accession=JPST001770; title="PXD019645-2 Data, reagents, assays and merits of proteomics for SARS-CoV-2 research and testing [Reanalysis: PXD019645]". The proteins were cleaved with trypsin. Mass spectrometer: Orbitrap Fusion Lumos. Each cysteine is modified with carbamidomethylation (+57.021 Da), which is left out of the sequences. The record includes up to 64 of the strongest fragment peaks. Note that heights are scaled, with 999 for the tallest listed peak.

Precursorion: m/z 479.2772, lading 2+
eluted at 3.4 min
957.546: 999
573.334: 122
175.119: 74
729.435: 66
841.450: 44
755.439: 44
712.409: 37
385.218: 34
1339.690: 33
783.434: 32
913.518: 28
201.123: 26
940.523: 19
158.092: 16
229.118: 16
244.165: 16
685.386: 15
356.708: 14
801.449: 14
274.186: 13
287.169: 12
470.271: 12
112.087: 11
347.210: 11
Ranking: {"VERPSTLR": "strong"}
Matched intensity: 91%
Backbone bonds with an ion: 3 of 7
Measured neutral mass: 956.540 Da
Order not fixed by the main ion series: V1-E2, P4-L7
Peak identities: immonium R-NH3 = 112.087, y1-NH3 = 158.092, y1 = 175.119, a2 = 201.123, b2 = 229.118, y5(2+) = 287.169, y6-NH3(2+) = 356.708, b3 = 385.218, prec-H2O(2+) = 470.271, y5 = 573.334, y6-NH3 = 712.409, y6 = 729.435, a7 = 755.439, b7 = 783.434, y7-NH3 = 841.450, prec = 957.546